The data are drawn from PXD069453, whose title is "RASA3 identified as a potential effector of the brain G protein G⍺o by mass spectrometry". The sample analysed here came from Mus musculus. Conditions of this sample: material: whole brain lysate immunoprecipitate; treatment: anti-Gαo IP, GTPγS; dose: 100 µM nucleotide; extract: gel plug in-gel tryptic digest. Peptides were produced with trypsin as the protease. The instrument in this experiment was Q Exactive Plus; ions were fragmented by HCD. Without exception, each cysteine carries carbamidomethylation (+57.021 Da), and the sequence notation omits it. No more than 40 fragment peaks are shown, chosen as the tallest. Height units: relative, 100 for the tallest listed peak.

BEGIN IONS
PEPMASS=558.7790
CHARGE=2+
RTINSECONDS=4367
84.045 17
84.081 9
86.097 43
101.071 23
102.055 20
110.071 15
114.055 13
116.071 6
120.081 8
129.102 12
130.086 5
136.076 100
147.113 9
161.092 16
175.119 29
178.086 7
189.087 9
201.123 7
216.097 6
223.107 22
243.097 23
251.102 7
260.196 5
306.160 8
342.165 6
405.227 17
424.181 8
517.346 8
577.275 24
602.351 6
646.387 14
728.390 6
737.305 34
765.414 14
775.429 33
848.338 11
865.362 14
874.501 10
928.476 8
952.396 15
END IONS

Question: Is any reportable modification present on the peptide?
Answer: None to report.

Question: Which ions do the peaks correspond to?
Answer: {"imm. Y": 136.076, "imm. L/I": 86.097, "imm. E": 102.055, "imm. E-H2O": 84.045, "a2": 161.092, "y6": 765.414, "y1-H2O": 129.102, "imm. K-NH3": 84.081, "y1": 147.113, "b2": 189.087, "y7": 928.476, "y5": 602.351, "y2": 260.196, "y1-NH3": 130.086}

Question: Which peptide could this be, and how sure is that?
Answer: TSYYENVIK
Confidence in the match: 90%
Lower-ranked matches: none

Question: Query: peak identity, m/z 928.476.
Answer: The ion observed at m/z 928.476 is y7. It represents the last 7 residues (YYENVIK), charge 1+.

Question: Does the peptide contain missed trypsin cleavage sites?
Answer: No.